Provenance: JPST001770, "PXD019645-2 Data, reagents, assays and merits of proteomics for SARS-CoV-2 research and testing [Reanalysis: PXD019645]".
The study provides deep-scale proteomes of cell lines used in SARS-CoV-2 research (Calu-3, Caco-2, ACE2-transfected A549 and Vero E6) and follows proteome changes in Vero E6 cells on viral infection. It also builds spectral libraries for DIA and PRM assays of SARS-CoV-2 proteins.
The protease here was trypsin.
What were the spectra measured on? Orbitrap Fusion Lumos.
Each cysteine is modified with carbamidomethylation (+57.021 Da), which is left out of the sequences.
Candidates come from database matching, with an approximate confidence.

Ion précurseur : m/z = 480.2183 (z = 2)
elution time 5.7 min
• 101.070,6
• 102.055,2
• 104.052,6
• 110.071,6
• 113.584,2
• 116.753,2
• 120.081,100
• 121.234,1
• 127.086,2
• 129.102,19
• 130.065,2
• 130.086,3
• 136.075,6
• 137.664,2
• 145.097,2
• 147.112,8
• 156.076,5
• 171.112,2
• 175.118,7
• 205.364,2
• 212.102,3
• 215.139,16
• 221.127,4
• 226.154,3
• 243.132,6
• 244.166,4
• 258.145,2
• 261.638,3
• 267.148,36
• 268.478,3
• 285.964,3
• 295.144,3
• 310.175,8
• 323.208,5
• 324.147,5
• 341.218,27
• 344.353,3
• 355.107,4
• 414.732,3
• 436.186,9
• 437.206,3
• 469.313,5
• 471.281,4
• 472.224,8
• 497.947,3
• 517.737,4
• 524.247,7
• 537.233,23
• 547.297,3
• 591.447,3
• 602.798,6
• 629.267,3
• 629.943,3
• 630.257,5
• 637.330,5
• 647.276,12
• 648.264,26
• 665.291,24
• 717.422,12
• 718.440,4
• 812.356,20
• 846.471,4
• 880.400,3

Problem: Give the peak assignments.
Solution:
y(1) +K: 147.112
y(3) +CE: 436.186
y(4) +T: 537.233
y(5) +Q: 665.291
y(6) +F: 812.356
b(2) +FF: 295.144
b(4) +QT: 524.247
y(1)-H2O: 129.102
y(1)-NH3: 130.086
y(2)-H2O: 258.145
y(5)-H2O: 647.276
y(5)-NH3: 648.264
y(5)-H2O^2: 324.147
a(2): 267.148
imm(Q): 101.070
imm(E): 102.055
imm(F): 120.081

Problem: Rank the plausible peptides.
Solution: FFQTCEK
Chance of being right: 0.99

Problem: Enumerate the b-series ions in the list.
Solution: b2 and b4.